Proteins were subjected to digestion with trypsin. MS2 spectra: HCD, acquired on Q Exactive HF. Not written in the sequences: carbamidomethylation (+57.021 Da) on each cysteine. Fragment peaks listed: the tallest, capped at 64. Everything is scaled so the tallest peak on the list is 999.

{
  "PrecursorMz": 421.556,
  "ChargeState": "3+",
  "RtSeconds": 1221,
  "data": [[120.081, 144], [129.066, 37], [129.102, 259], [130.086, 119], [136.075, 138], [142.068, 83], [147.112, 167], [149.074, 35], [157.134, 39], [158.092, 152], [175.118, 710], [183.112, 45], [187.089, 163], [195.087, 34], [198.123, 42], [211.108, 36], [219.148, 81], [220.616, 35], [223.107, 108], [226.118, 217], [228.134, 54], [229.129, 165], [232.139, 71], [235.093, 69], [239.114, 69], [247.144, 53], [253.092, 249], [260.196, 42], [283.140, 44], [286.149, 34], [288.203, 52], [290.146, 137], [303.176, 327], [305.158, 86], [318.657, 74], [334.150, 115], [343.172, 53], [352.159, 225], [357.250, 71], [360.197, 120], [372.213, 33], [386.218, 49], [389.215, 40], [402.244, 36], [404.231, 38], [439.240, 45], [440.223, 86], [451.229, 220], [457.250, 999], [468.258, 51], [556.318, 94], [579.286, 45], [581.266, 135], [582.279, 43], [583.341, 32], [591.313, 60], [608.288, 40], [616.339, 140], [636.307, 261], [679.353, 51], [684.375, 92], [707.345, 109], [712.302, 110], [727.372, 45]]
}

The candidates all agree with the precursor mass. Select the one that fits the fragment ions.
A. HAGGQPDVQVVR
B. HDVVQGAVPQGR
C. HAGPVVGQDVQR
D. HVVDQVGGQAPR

B: HDVVQGAVPQGR. How many b and y ions match? 1 for A, 16 for B, 3 for C and 6 for D.

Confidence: near certain
Identified fragments: y4 at 457.250; y1 at 175.118; b6 at 636.307; b2 at 253.092; b3 at 352.159; b4 at 451.229; b4^2+ at 226.118; y4^2+ at 229.129; y1-17 at 158.092; b5^2+ at 290.146; y3 at 360.197; b3-18 at 334.150; b7 at 707.345; y5 at 556.318; y7 at 684.375; y4-17 at 440.223; b6^2+ at 318.657; y2 at 232.139; internal-VQ at 228.134; y3-17 at 343.172; a7 at 679.353; b5 at 579.286; y4-18 at 439.240; internal-PQG at 283.140; internal-GA at 129.066; y4-17^2+ at 220.616